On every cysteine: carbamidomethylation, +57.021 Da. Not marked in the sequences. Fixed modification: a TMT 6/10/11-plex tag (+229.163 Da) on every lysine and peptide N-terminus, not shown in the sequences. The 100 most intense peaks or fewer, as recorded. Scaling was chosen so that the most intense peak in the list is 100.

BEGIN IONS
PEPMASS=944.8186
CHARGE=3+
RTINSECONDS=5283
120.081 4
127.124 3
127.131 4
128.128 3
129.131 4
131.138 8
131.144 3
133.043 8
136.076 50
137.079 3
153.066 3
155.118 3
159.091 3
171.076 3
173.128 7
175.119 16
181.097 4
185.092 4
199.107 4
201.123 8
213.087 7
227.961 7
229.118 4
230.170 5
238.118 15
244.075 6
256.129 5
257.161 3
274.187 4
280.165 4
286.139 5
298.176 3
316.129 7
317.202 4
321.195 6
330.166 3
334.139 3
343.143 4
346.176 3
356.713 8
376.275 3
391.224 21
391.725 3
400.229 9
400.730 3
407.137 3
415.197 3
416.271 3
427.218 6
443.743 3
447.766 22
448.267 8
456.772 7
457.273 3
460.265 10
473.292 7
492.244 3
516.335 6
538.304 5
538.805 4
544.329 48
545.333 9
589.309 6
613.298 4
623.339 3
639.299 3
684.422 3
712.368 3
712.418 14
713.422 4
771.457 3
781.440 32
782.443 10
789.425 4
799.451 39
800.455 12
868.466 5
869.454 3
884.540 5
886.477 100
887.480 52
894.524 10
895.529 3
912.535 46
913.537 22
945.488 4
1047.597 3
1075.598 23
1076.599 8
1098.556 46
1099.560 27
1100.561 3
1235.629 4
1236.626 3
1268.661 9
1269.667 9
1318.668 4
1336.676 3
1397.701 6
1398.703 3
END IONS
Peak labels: y(1) = 175.119, y(2) = 274.187, y(3) = 460.265, y(4) = 589.309, y(6) = 789.425, y(7) = 886.477, y(7)++ = 443.743, y(9) = 1098.556, y(11) = 1268.661, y(12) = 1397.701, b(1) = 317.202, b(2) = 416.271, b(3) = 473.292, b(4) = 544.329, b(6) = 712.418, b(7) = 799.451, b(8) = 912.535, b(9) = 1075.598, b(10) = 1235.629, b(11) = 1336.676, y(2)-NH3 = 257.161, y(7)-H2O = 868.466, y(7)-NH3 = 869.454, b(7)-H2O = 781.440, b(8)-H2O = 894.524, b(11)-H2O = 1318.668, a(4) = 516.335, a(6) = 684.422, a(7) = 771.457, a(8) = 884.540, a(9) = 1047.597, int. SL-CO = 173.128, int. PT-H2O = 181.097, int. PD-CO = 185.092, int. PT = 199.107, int. SL = 201.123, int. PD = 213.087, int. VE = 229.118, int. PAS-H2O = 238.118, int. PAS = 256.129, int. PTV-H2O = 280.165, int. VEG = 286.139, int. PTV = 298.176, int. EW = 316.129, int. TVE = 330.166, int. VEW = 415.197, int. PTVE = 427.218, int. PTVEW = 613.298, int. PDPTVE = 639.299, int. PTVEWV = 712.368, C(cam) immonium = 133.043, Y immonium = 136.076, W immonium = 159.091, tag ion = 230.170, reporter ion = 127.124, reporter ion = 127.131, reporter ion = 128.128, reporter ion = 129.131, reporter ion = 131.138, reporter ion = 131.144, Y immonium 13C = 137.079, b(4) 13C = 545.333, b(6) 13C = 713.422, b(7)-H2O 13C = 782.443, b(7) 13C = 800.455, y(7) 13C = 887.480, b(8)-H2O 13C = 895.529, b(8) 13C = 913.537, b(9) 13C = 1076.599, y(9) 13C = 1099.560, y(9) 13C2 = 1100.561, b(10) 13C = 1236.626, y(11) 13C = 1269.667, y(12) 13C = 1398.703
Proposed peptides:
- SVGAPASLYCTVEGIPDPTVEWVR [99%]
Calculated mass: 2831.4367 Da | Precursor mass error: -1.0 ppm | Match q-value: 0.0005 | From protein: Terribly reduced optic lobes, isoform BD (trol, A0ACD4DAU3) | Protein positions: 3089-3112 | Precursor neutral mass: 2831.434 Da | Termini: one end was not made by the enzyme | Stretches of unproven order: P5-A6, G14-I15, P16-D17, T19-V20

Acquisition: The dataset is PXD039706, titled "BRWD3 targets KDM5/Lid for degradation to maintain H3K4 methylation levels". organism=Drosophila melanogaster. Sample conditions: material: embryos; time: 18-24 h after egg laying; extract: anti-HA immunoprecipitation; mixed conditions: BRWD3-HA IP and Oregon-R control IP, 3 replicates each. The protease here was trypsin. Spectra were recorded on Orbitrap Fusion using HCD fragmentation.